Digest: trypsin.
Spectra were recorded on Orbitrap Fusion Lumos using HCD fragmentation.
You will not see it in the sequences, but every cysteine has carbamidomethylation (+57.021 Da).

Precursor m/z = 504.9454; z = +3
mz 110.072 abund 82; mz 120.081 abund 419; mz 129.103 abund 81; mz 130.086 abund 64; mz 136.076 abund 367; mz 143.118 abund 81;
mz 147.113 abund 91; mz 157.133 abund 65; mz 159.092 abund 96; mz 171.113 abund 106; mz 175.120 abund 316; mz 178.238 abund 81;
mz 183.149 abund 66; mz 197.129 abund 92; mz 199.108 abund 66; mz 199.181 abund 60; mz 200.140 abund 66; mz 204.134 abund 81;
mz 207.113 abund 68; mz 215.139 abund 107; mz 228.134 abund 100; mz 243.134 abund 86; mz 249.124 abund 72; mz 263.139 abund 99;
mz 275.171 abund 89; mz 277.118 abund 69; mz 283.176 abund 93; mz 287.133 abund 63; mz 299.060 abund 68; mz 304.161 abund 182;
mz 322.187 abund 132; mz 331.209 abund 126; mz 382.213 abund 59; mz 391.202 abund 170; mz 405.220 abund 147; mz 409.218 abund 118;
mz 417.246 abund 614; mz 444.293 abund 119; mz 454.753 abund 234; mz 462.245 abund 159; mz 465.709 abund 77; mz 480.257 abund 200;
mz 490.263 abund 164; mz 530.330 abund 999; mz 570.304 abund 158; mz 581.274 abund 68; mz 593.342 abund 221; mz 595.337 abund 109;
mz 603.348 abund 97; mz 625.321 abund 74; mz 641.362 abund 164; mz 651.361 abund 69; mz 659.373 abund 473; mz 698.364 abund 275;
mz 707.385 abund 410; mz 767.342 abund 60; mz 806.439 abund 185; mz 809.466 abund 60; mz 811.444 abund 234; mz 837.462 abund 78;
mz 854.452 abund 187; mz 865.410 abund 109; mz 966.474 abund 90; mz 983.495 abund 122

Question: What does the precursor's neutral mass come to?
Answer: Neutral mass = 3 × (m/z − 1.00728) = 1511.814 Da.

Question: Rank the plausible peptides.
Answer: AIHSALNFEILER
Est. probability: 99%
Also possible: -

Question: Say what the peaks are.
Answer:
* 175.12 = y1
* 304.16 = y2
* 417.25 = y3
* 530.33 = y4
* 659.37 = y5
* 806.44 = y6
* 322.19 = b3
* 409.22 = b4
* 480.26 = b5
* 593.34 = b6
* 707.39 = b7
* 854.45 = b8
* 983.50 = b9
* 287.13 = y2-NH3
* 641.36 = y5-H2O
* 462.25 = b5-H2O
* 966.47 = b9-NH3
* 157.13 = a2
* 200.14 = internal-LN-CO
* 215.14 = internal-EI-CO
* 228.13 = internal-LN
* 243.13 = internal-EI
* 249.12 = internal-FE-CO
* 277.12 = internal-FE
* 110.07 = imm. H
* 120.08 = imm. F

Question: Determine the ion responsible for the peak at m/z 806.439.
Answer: The ion y6 gives the peak at m/z 806.439; it corresponds to the last 6 residues (FEILER), charge 1+.

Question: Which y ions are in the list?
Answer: y1, y2, y3, y4, y5 and y6.